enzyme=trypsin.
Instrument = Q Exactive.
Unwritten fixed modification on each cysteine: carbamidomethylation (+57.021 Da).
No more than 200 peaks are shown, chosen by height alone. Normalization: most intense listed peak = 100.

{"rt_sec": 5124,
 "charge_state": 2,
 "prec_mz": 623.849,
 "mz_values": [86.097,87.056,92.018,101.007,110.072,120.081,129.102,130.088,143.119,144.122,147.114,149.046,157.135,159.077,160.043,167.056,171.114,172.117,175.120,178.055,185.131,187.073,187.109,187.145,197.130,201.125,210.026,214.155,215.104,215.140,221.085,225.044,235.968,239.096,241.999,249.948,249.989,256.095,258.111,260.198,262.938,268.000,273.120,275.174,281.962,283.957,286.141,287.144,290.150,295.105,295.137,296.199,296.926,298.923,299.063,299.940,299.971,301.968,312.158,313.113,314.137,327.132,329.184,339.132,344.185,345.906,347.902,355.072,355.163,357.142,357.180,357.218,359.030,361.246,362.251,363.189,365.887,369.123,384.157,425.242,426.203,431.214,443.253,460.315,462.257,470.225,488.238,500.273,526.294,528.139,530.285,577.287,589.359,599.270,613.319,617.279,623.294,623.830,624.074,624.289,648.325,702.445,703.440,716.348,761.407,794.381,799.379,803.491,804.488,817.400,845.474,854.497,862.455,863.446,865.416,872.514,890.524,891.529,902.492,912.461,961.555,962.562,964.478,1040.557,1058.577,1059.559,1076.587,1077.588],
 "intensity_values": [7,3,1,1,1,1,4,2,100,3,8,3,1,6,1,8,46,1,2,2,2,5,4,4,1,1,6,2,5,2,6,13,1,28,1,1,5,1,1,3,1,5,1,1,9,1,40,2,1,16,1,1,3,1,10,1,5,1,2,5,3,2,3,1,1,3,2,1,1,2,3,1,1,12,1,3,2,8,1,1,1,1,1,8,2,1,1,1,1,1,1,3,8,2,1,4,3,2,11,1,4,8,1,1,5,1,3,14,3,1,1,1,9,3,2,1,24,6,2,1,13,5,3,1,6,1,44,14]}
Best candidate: AVDASTLEVTLK (confidence 99%)
Modifications: none; Elemental formula: C54H95N13O20; Monoisotopic mass: 1245.6816 Da; Share of listed intensity explained: 62%; Backbone bonds with an ion: 10 of 11; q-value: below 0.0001; Precursor neutral mass: 1245.683 Da
What each peak is: {"86.097": "L/I immonium", "129.102": "y1-18", "130.088": "y1-17", "143.119": "a2", "144.122": "a2 M+1", "147.114": "y1", "159.077": "internal-AS", "171.114": "b2", "172.117": "b2 M+1", "187.073": "internal-DA", "187.109": "internal-VD-28", "187.145": "internal-TL-28", "197.130": "internal-TL-18", "201.125": "internal-VT", "215.104": "internal-VD", "215.140": "internal-TL", "260.198": "y2", "286.141": "b3", "287.144": "b3 M+1", "329.184": "a4", "344.185": "internal-TLE", "357.180": "b4", "361.246": "y3", "362.251": "y3 M+1", "426.203": "b5-18", "431.214": "internal-STLE", "443.253": "internal-TLEV", "460.315": "y4", "530.285": "y10-17^2", "589.359": "y5", "702.445": "y6", "803.491": "y7", "804.488": "y7 M+1", "872.514": "y8-18", "890.524": "y8", "891.529": "y8 M+1", "961.555": "y9", "962.562": "y9 M+1", "1058.577": "y10-18", "1059.559": "y10-17", "1076.587": "y10", "1077.588": "y10 M+1"}